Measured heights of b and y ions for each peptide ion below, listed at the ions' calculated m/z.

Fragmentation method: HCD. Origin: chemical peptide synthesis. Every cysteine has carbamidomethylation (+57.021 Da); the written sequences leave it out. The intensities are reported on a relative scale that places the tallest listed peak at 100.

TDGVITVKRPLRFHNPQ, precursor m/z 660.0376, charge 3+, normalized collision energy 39
147.076 ... 67 (y(1)); 217.082 ... 34 (b(2)); 244.129 ... 100 (y(2)); 274.103 ... 39 (b(3)); 358.172 ... 5 (y(3));
373.172 ... 5 (b(4)); 495.231 ... 2 (y(4)); 642.299 ... 1 (y(5)); 646.870 ... 3 (y(10)²⁺); 696.405 ... 5 (y(11)²⁺);
746.928 ... 26 (y(12)²⁺); 803.470 ... 40 (y(13)²⁺); 853.005 ... 7 (y(14)²⁺); 867.992 ... 2 (b(15)²⁺); 881.515 ... 34 (y(15)²⁺);
939.029 ... 10 (y(16)²⁺); 1008.537 ... 13 (y(8))

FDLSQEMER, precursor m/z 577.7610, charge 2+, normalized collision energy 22
175.119 ... 9 (y(1)); 263.103 ... 70 (b(2)); 304.162 ... 8 (y(2)); 346.655 ... 3 (y(5)²⁺); 376.187 ... 26 (b(3));
390.171 ... 2 (y(6)²⁺); 435.202 ... 16 (y(3)); 446.713 ... 37 (y(7)²⁺); 463.219 ... 12 (b(4)); 504.227 ... 3 (y(8)²⁺);
564.245 ... 30 (y(4)); 591.277 ... 5 (b(5)); 692.303 ... 40 (y(5)); 720.320 ... 4 (b(6)); 779.335 ... 100 (y(6));
851.360 ... 2 (b(7)); 892.419 ... 66 (y(7)); 980.403 ... 2 (b(8)); 1007.446 ... 20 (y(8))

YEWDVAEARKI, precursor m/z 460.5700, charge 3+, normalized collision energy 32
132.102 ... 13 (y(1)); 244.171 ... 2 (y(4)²⁺); 260.197 ... 11 (y(2)); 293.113 ... 23 (b(2)); 308.692 ... 2 (y(5)²⁺);
344.211 ... 13 (y(6)²⁺); 393.745 ... 11 (y(7)²⁺); 416.298 ... 4 (y(3)); 451.259 ... 11 (y(8)²⁺); 487.335 ... 44 (y(4));
544.298 ... 16 (y(9)²⁺); 594.219 ... 7 (b(4)); 608.820 ... 10 (y(10)²⁺); 616.378 ... 55 (y(5)); 687.415 ... 100 (y(6));
786.483 ... 42 (y(7)); 901.510 ... 45 (y(8))

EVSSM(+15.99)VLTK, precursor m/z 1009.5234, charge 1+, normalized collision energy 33
147.113 ... 17 (y(1)); 229.118 ... 18 (b(2)); 248.160 ... 47 (y(2)); 316.150 ... 11 (b(3)); 361.245 ... 100 (y(3));
403.182 ... 29 (b(4)); 460.313 ... 67 (y(4)); 550.218 ... 85 (b(5)); 607.348 ... 24 (y(5)); 649.286 ... 53 (b(6));
694.380 ... 23 (y(6)); 762.370 ... 10 (b(7)); 781.412 ... 43 (y(7))

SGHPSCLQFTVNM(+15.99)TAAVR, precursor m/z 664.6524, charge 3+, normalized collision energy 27
175.119 ... 4 (y(1)); 274.187 ... 1 (y(2)); 282.120 ... 4 (b(3)); 345.224 ... 3 (y(3)); 370.163 ... 1 (b(7)²⁺);
389.697 ... 4 (y(7)²⁺); 416.262 ... 3 (y(4)); 434.193 ... 8 (b(8)²⁺); 439.232 ... 1 (y(8)²⁺); 507.727 ... 4 (b(9)²⁺);
517.309 ... 7 (y(5)); 558.251 ... 7 (b(10)²⁺); 607.785 ... 1 (b(11)²⁺); 626.235 ... 3 (b(6)); 664.345 ... 100 (y(6));
739.319 ... 5 (b(7)); 778.388 ... 22 (y(7)); 867.378 ... 11 (b(8)); 877.456 ... 8 (y(8)); 978.504 ... 7 (y(9));
1014.446 ... 5 (b(9)); 1115.494 ... 4 (b(10)); 1125.572 ... 4 (y(10))

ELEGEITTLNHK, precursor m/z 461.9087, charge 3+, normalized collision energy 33
147.113 ... 11 (y(1)); 243.134 ... 13 (b(2)); 256.153 ... 2 (y(4)²⁺); 284.172 ... 30 (y(2)); 306.677 ... 8 (y(5)²⁺);
357.201 ... 19 (y(6)²⁺); 372.177 ... 1 (b(3)); 398.215 ... 33 (y(3)); 413.743 ... 14 (y(7)²⁺); 429.198 ... 4 (b(4));
478.264 ... 3 (y(8)²⁺); 506.775 ... 13 (y(9)²⁺); 511.299 ... 31 (y(4)); 558.241 ... 4 (b(5)); 571.296 ... 3 (y(10)²⁺);
612.346 ... 66 (y(5)); 713.394 ... 100 (y(6)); 826.478 ... 21 (y(7)); 955.521 ... 2 (y(8)); 1012.542 ... 3 (y(9))

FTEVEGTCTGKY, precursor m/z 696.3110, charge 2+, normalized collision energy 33
182.081 ... 7 (y(1)); 249.123 ... 45 (b(2)); 310.176 ... 19 (y(2)); 367.198 ... 33 (y(3)); 378.166 ... 41 (b(3));
458.197 ... 4 (y(8)²⁺); 468.245 ... 29 (y(4)); 477.234 ... 7 (b(4)); 628.276 ... 32 (y(5)); 729.324 ... 21 (y(6));
786.345 ... 84 (y(7)); 915.388 ... 100 (y(8)); 1014.456 ... 72 (y(9)); 1143.499 ... 57 (y(10)); 1244.546 ... 18 (y(11))

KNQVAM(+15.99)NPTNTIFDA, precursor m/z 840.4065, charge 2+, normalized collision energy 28
205.082 ... 14 (y(2)); 243.145 ... 4 (b(2)); 352.150 ... 34 (y(3)); 371.204 ... 7 (b(3)); 401.697 ... 2 (b(7)²⁺);
465.234 ... 2 (y(4)); 470.272 ... 18 (b(4)); 500.748 ... 6 (b(9)²⁺); 541.309 ... 11 (b(5)); 557.769 ... 8 (b(10)²⁺);
566.282 ... 4 (y(5)); 608.293 ... 100 (b(11)²⁺); 664.835 ... 11 (b(12)²⁺); 680.325 ... 2 (y(6)); 688.345 ... 18 (b(6));
738.369 ... 8 (b(13)²⁺); 802.388 ... 33 (b(7)); 878.425 ... 11 (y(8)); 899.440 ... 2 (b(8)); 992.468 ... 3 (y(9));
1000.488 ... 17 (b(9)); 1114.531 ... 9 (b(10)); 1215.579 ... 10 (b(11)); 1328.663 ... 15 (b(12))

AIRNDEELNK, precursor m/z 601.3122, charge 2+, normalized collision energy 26
147.113 ... 34 (y(1)); 185.128 ... 3 (b(2)); 261.156 ... 47 (y(2)); 341.230 ... 5 (b(3)); 350.175 ... 3 (b(6)²⁺);
374.240 ... 21 (y(3)); 414.696 ... 8 (b(7)²⁺); 455.272 ... 3 (b(4)); 471.238 ... 4 (b(8)²⁺); 503.282 ... 11 (y(4));
509.252 ... 4 (y(8)²⁺); 570.299 ... 30 (b(5)); 632.325 ... 18 (y(5)); 699.342 ... 22 (b(6)); 828.385 ... 84 (b(7));
861.395 ... 5 (y(7)); 941.469 ... 100 (b(8)); 1055.512 ... 64 (b(9))

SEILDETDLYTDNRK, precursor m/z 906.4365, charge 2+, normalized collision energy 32
147.113 ... 1 (y(1)); 217.082 ... 100 (b(2)); 303.214 ... 3 (y(2)); 330.166 ... 72 (b(3)); 417.257 ... 37 (y(3));
443.250 ... 9 (b(4)); 532.284 ... 9 (y(4)); 558.277 ... 6 (b(5)); 563.280 ... 2 (y(9)²⁺); 627.802 ... 5 (y(10)²⁺);
633.331 ... 24 (y(5)); 685.315 ... 7 (y(11)²⁺); 687.320 ... 7 (b(6)); 741.857 ... 14 (y(12)²⁺); 788.367 ... 1 (b(7));
796.395 ... 27 (y(6)); 798.399 ... 10 (y(13)²⁺); 903.394 ... 3 (b(8)); 909.479 ... 25 (y(7)); 1016.478 ... 1 (b(9));
1024.506 ... 18 (y(8)); 1125.553 ... 23 (y(9)); 1254.596 ... 17 (y(10)); 1369.623 ... 32 (y(11)); 1482.707 ... 16 (y(12));
1595.791 ... 2 (y(13))

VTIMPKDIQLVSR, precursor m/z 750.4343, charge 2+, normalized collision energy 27
175.119 ... 5 (y(1)); 201.123 ... 9 (b(2)); 262.151 ... 3 (y(2)); 314.207 ... 22 (b(3)); 361.219 ... 3 (y(3));
445.248 ... 7 (b(4)); 474.303 ... 2 (y(4)); 479.788 ... 5 (y(8)²⁺); 528.314 ... 55 (y(9)²⁺); 593.834 ... 33 (y(10)²⁺);
602.362 ... 4 (y(5)); 650.376 ... 18 (y(11)²⁺); 700.900 ... 16 (y(12)²⁺); 715.446 ... 10 (y(6)); 785.423 ... 3 (b(7));
830.473 ... 11 (y(7)); 898.507 ... 1 (b(8)); 958.568 ... 5 (y(8)); 1055.621 ... 100 (y(9)); 1186.661 ... 17 (y(10));
1299.745 ... 7 (y(11))

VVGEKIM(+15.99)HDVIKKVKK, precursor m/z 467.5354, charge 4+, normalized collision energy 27
147.113 ... 3 (y(1)); 199.144 ... 10 (b(2)); 421.813 ... 2 (y(7)²⁺); 494.978 ... 3 (y(12)³⁺); 537.992 ... 1 (y(13)³⁺);
556.999 ... 100 (y(14)³⁺); 590.022 ... 32 (y(15)³⁺); 677.916 ... 2 (y(11)²⁺); 741.963 ... 1 (y(12)²⁺)

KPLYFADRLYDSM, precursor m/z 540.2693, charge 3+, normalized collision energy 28
150.058 ... 51 (y(1)); 226.155 ... 4 (b(2)); 237.090 ... 19 (y(2)); 339.239 ... 3 (b(3)); 352.117 ... 2 (y(3));
496.272 ... 7 (b(8)²⁺); 502.302 ... 8 (b(4)); 552.814 ... 12 (b(9)²⁺); 634.345 ... 26 (b(10)²⁺); 649.371 ... 7 (b(5));
691.859 ... 80 (b(11)²⁺); 735.375 ... 100 (b(12)²⁺); 899.393 ... 2 (y(7)); 970.430 ... 1 (y(8))